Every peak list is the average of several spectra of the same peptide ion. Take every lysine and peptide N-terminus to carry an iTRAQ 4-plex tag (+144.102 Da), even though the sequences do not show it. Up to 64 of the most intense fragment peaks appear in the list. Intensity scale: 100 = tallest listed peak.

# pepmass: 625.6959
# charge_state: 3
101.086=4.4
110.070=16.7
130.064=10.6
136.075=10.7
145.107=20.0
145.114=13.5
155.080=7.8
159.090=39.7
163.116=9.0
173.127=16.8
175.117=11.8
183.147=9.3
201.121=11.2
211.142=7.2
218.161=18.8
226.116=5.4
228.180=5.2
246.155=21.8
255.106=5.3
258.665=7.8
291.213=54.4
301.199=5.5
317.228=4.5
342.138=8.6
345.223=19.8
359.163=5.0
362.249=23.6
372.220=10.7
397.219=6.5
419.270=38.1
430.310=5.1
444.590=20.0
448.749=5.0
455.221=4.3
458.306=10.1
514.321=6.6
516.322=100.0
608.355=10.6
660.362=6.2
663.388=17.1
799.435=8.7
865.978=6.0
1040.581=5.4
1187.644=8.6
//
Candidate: TVISDRPLWFPGAK (prob. 99%)
Matched intensity: 75% | Cleavages seen: 9 of 13 | Protein's organism: Arabidopsis thaliana | Order not shown by the fragments: S4-D5, R6-W9
Interpreted peaks: {"whole tag": 145.107, "internal-PG": 155.080, "imm(W)": 159.090, "internal-IS-CO": 173.127, "internal-PL-CO": 183.147, "internal-IS": 201.121, "internal-PL": 211.142, "a1": 218.161, "internal-PGA": 226.116, "b1": 246.155, "y4++": 258.665, "y1": 291.213, "a2": 317.228, "b2": 345.223, "internal-SDR": 359.163, "y2": 362.249, "internal-PLW": 397.219, "y3": 419.270, "a3": 430.310, "b7-NH3++": 448.749, "b3": 458.306, "y4": 516.322, "y9++": 608.355, "b5": 660.362, "y5": 663.388, "b6-NH3": 799.435}

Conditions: The origin of the sample is Arabidopsis thaliana. Dissociation method: HCD.